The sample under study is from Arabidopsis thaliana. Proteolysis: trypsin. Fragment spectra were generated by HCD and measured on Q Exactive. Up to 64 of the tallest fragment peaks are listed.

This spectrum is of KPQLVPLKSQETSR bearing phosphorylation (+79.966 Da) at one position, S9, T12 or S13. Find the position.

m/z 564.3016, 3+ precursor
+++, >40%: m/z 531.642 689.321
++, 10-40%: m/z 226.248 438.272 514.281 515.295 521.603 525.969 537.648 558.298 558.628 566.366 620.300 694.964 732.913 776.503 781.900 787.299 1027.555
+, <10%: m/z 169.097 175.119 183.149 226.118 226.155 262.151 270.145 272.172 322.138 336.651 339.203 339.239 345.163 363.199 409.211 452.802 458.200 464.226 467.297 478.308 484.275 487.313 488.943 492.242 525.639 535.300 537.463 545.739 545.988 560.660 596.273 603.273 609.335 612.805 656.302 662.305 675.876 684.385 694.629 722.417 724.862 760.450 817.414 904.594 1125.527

site: S9 | peptide: KPQLVPLKS[Phospho]QETSR. On the basis of y3 at 363.199, y4 at 492.242 and y5 at 620.300, the site that fits is S9, not T12. Localization to S9 is in line with y3 at 363.199, y4 at 492.242 and y5 at 620.300; localization to S13 is not.

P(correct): 0.99
Interpreted peaks: 175.119 y1 +R, 262.151 y2 +S, 363.199 y3 +T, 492.242 y4 +E, 620.300 y5 +Q, 787.299 y6 +S[Phospho], 458.200 y7²⁺ +K, 1125.527 y9 +PL, 612.805 y10²⁺ +V, 781.900 y13²⁺ +PQL, 521.603 y13³⁺, 226.155 b2 +KP, 467.297 b4 +QL, 566.366 b5 +V, 776.503 b7 +PL, 904.594 b8 +K, 452.802 b8²⁺, 603.273 y5-NH3, 689.321 y6-H3PO4, 345.163 y6-H3PO4²⁺, 817.414 y7-H3PO4, 409.211 y7-H3PO4²⁺, 1027.555 y9-H3PO4, 514.281 y9-H3PO4²⁺, 684.385 y12-H3PO4²⁺, 724.862 y12-NH3²⁺, 732.913 y13-H3PO4²⁺, 169.097 b3-NH3²⁺, 487.313 b9-H3PO4²⁺, 531.642 parent-H3PO4³⁺, 558.298 parent-H2O³⁺, 558.628 parent-NH3³⁺, 226.118 int(PQ), 339.203 int(PQL), 339.239 int(PLK), 438.272 int(PQLV)